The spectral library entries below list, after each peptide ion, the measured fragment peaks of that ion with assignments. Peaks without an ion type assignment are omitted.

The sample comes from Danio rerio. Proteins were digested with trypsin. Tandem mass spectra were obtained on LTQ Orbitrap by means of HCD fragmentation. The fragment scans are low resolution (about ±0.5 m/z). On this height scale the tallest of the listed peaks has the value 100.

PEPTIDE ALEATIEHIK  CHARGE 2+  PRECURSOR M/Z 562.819
147.07/12.76 "y1";
156.98/100.00 "a2";
185.18/52.88 "b2";
380.21/20.65 "y3-NH3";
397.12/43.87 "y3";
526.20/25.12 "y4";
740.53/20.36 "y6";
811.50/22.45 "y7";
923.55/7.66 "y8-NH3"
How sure: almost certain